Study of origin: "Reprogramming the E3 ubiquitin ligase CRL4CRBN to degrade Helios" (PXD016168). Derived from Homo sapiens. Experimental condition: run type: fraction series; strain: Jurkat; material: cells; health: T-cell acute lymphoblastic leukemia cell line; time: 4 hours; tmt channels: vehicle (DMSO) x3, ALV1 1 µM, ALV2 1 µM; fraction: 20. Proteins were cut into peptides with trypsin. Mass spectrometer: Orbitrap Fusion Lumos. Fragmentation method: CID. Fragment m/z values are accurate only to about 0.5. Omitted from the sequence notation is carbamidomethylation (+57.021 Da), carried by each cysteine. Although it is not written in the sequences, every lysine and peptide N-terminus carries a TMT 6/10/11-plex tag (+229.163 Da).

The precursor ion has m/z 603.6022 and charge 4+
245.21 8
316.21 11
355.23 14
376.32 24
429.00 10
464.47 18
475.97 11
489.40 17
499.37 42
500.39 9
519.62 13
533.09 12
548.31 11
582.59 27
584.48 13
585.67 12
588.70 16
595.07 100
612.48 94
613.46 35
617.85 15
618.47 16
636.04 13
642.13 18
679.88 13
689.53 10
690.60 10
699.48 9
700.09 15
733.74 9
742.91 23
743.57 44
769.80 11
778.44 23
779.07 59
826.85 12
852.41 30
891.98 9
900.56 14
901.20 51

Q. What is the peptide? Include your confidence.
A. TPAIPFASYGLHHTSLLK
Estimated probability: 0.99
Alternative assignments: none close

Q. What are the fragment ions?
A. 245.21 -> y2^2, 376.32 -> y1, 464.47 -> y6^2 or b7^2, 489.40 -> y2, 499.37 -> b3, 500.39 -> b3 M+1, 519.62 -> y12^3, 533.09 -> y7^2, 584.48 -> y3-H2O or a4, 612.48 -> b4, 613.46 -> b4 M+1, 617.85 -> b10^2 or y9^2, 689.53 -> y4, 699.48 -> y10^2, 742.91 -> b12^2 or y11^2, 778.44 -> y12^2, 852.41 -> y13^2, 900.56 -> y14^2

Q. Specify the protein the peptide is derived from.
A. Sphingomyelin phosphodiesterase 4 (SMPD4, Q9NXE4), residues 260 to 277.